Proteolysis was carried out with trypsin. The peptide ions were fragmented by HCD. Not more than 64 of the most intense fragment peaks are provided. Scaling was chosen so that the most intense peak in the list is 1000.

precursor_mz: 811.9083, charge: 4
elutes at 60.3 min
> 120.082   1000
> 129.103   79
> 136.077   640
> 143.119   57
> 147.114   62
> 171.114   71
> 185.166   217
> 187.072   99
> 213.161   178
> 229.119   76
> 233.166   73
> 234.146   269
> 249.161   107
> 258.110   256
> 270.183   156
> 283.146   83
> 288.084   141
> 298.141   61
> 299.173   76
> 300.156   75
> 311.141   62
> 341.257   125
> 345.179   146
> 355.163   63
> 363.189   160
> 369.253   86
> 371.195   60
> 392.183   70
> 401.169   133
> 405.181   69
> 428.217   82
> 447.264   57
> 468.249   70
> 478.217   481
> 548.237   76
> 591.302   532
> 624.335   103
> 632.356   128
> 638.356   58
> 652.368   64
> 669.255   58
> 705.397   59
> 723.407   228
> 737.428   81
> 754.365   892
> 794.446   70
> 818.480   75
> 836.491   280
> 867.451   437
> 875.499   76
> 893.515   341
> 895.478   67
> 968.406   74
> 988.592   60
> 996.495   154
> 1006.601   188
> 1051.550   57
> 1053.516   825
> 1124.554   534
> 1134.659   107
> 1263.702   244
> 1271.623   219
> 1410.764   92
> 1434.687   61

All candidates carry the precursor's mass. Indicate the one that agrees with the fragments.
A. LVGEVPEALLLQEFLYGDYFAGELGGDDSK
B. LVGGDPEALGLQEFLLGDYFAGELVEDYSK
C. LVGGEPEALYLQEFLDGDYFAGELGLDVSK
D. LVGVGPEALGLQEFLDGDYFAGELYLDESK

LVGVGPEALGLQEFLDGDYFAGELYLDESK (D). Matched b and y ions by option: 5 for A, 4 for B, 4 for C and 23 for D.

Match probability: 99%
Interpreted peaks: 147.114 = y1, 234.146 = y2, 363.189 = y3, 478.217 = y4, 591.302 = y5, 754.365 = y6, 867.451 = y7, 996.495 = y8, 1053.516 = y9, 1124.554 = y10, 1271.623 = y11, 1434.687 = y12, 213.161 = b2, 270.183 = b3, 369.253 = b4, 652.368 = b7, 723.407 = b8, 836.491 = b9, 893.515 = b10, 1006.601 = b11, 1134.659 = b12, 1263.702 = b13, 1410.764 = b14, 129.103 = y1-18, 345.179 = y3-18, 705.397 = b8-18, 818.480 = b9-18, 875.499 = b10-18, 988.592 = b11-18, 185.166 = a2, 341.257 = a4, 143.119 = internal LG-28, 171.114 = internal LG, 187.072 = internal GE, 229.119 = internal LD, 258.110 = internal QE, 283.146 = internal YF-28, 288.084 = internal DGD, 298.141 = internal PEA, 299.173 = internal GLQ, 300.156 = internal GEL, 311.141 = internal YF, 355.163 = internal GPEA, 371.195 = internal LQE, 392.183 = internal YLD, 401.169 = internal LDGD, 405.181 = internal QEF, 428.217 = internal GLQE, 468.249 = internal PEALG, 120.082 = imm(F), 136.077 = imm(Y)